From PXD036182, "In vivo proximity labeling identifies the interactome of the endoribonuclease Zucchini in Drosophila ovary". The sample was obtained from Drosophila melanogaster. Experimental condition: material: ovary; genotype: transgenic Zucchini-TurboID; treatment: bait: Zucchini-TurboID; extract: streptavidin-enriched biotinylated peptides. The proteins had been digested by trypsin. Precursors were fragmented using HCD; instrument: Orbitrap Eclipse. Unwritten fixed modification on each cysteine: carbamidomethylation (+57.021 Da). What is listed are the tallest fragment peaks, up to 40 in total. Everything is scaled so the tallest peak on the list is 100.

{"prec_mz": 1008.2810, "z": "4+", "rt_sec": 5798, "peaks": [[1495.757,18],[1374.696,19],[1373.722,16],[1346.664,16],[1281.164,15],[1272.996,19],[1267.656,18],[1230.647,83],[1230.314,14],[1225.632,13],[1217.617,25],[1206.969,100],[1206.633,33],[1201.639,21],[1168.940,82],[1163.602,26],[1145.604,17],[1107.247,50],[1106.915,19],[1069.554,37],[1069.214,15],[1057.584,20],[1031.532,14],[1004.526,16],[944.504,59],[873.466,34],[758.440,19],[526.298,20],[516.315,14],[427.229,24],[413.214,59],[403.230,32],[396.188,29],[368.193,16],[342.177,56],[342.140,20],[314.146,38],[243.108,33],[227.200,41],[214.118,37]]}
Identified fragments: [(403.230, "y4"), (516.315, "y5"), (758.440, "y7"), (873.466, "y8"), (944.504, "y9"), (1057.584, "y10"), (1217.617, "y11"), (1346.664, "y12"), (1031.532, "y28³⁺"), (1069.214, "y29³⁺"), (1106.915, "y30³⁺"), (1168.940, "y31³⁺"), (1206.633, "y32³⁺"), (1230.314, "y33³⁺"), (1272.996, "y34³⁺"), (214.118, "b2"), (342.177, "b3"), (413.214, "b4"), (526.298, "b5"), (396.188, "b4-NH3"), (243.108, "int NQ"), (314.146, "int NQA"), (427.229, "int NQAI"), (1069.554, "y29³⁺ isotope"), (1107.247, "y30³⁺ isotope"), (1206.969, "y32³⁺ isotope")]
Leading candidate: VNQAIWLICTGAREAAFRNIKTVAECLADELINAAK
Match probability: 0.90
Lower-ranked matches: -
Elemental formula: C176H289N51O53S2; Calculated monoisotopic mass: 4029.0928 Da; Intensity explained: 73%; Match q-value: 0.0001; From protein: Small ribosomal subunit protein uS7B (RpS5b, Q9VFE4); Neutral mass: 4029.095 Da; Order taken from the database: V1-N2, C9-A24, E30-L31, N33-K36